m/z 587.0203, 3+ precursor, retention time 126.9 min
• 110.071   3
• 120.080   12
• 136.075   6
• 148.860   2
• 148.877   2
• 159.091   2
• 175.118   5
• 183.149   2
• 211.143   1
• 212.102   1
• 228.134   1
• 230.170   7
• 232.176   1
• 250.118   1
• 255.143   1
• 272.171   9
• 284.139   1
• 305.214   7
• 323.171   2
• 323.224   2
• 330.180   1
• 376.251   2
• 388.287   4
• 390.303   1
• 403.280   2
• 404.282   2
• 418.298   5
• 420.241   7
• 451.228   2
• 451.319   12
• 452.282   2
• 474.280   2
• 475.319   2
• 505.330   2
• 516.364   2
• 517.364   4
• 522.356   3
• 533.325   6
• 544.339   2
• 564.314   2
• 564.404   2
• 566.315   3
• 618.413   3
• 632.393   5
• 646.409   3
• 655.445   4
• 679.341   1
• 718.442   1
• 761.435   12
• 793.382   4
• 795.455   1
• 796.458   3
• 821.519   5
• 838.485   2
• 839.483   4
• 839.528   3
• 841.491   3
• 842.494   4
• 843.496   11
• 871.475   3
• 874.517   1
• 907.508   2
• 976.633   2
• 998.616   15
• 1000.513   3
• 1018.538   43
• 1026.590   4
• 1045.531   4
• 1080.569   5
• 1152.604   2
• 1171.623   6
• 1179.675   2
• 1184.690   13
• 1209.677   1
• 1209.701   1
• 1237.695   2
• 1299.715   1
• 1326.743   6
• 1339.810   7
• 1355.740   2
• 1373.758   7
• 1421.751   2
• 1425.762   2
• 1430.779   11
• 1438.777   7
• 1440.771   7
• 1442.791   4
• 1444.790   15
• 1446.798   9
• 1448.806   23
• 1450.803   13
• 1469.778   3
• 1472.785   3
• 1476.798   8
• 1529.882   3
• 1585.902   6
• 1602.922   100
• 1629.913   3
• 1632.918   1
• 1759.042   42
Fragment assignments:
451.319	y1 +K[TMTpro]
522.356	y2 +A
998.616	y6
1339.810	y9 +LLD
420.241	b1 +[TMTpro]-D
533.325	b2 +L
646.409	b3 +L
761.435	b4 +D
874.517	b5 +L
1237.695	b8 +LVE[Cation:Na]
1209.701	y8-NH3
505.330	a2
618.413	a3
1759.042	p
305.214	cleaved tag
Peptide call: [TMTpro]-DLLDLLVEAK[TMTpro] + a sodium ion in place of a proton (+21.982 Da) (site open)
Match confidence: tentative, 40%
Alternatives: none of these [tentative, 60%]
Precursor neutral mass: 1758.039 Da

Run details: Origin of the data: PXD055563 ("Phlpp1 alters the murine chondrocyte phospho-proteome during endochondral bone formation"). Organism(s): Mus musculus. The sample: material: chondrocytes; extract: total protein (unenriched); fraction: 11. Proteolysis was carried out with trypsin. Analysis was carried out on Orbitrap Fusion Lumos.